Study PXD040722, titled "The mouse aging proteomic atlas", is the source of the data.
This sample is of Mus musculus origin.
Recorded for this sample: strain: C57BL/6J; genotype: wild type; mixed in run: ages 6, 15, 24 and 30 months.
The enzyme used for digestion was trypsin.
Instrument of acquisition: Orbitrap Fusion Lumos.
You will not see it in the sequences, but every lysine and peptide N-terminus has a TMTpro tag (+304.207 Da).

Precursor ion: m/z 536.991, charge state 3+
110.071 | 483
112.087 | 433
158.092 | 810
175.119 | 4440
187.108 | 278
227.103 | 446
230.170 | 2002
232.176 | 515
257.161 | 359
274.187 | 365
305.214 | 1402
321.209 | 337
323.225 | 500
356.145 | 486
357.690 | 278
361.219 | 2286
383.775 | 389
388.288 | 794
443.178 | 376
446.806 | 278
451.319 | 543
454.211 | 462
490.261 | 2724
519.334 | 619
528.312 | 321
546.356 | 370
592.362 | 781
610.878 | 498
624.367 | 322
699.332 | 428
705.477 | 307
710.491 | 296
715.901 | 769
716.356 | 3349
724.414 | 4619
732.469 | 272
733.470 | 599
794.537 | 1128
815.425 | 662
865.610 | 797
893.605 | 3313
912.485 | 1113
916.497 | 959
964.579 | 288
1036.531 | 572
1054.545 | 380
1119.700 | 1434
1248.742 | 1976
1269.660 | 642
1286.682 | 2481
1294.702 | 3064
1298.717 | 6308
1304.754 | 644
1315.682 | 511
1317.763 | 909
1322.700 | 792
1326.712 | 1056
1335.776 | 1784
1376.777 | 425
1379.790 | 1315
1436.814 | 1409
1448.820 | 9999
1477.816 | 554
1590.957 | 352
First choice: GKVPEESVR
Probability: 0.99
Formula: C58[13C]14H123N15[15N]4O21 | Intensity explained: 38% | Cleavages seen: 7 of 8 | Organism: Mus musculus | Observed mass: 1607.951 Da | Order not shown by the fragments: P4-E5
Fragment annotation:
110.071 | 483 = unassigned
112.087 | 433 = imm. R-NH3
158.092 | 810 = y(1)-NH3
175.119 | 4440 = y(1)
187.108 | 278 = unassigned
227.103 | 446 = unassigned
230.170 | 2002 = unassigned
232.176 | 515 = unassigned
257.161 | 359 = y(2)-NH3
274.187 | 365 = y(2)
305.214 | 1402 = whole tag
321.209 | 337 = unassigned
323.225 | 500 = unassigned
356.145 | 486 = internal PEE
357.690 | 278 = unassigned
361.219 | 2286 = y(3)
383.775 | 389 = unassigned
388.288 | 794 = unassigned
443.178 | 376 = internal PEES
446.806 | 278 = unassigned
451.319 | 543 = unassigned
454.211 | 462 = unassigned
490.261 | 2724 = y(4)
519.334 | 619 = unassigned
528.312 | 321 = unassigned
546.356 | 370 = unassigned
592.362 | 781 = unassigned
610.878 | 498 = unassigned
624.367 | 322 = y(8)^2+
699.332 | 428 = y(6)-NH3
705.477 | 307 = unassigned
710.491 | 296 = unassigned
715.901 | 769 = unassigned
716.356 | 3349 = y(6)
724.414 | 4619 = unassigned
732.469 | 272 = unassigned
733.470 | 599 = unassigned
794.537 | 1128 = b(2)
815.425 | 662 = y(7)
865.610 | 797 = a(3)
893.605 | 3313 = b(3)
912.485 | 1113 = unassigned
916.497 | 959 = unassigned
964.579 | 288 = unassigned
1036.531 | 572 = unassigned
1054.545 | 380 = unassigned
1119.700 | 1434 = b(5)
1248.742 | 1976 = b(6)
1269.660 | 642 = unassigned
1286.682 | 2481 = unassigned
1294.702 | 3064 = unassigned
1298.717 | 6308 = unassigned
1304.754 | 644 = unassigned
1315.682 | 511 = unassigned
1317.763 | 909 = b(7)-H2O
1322.700 | 792 = unassigned
1326.712 | 1056 = unassigned
1335.776 | 1784 = b(7)
1376.777 | 425 = unassigned
1379.790 | 1315 = unassigned
1436.814 | 1409 = unassigned
1448.820 | 9999 = unassigned
1477.816 | 554 = unassigned
1590.957 | 352 = unassigned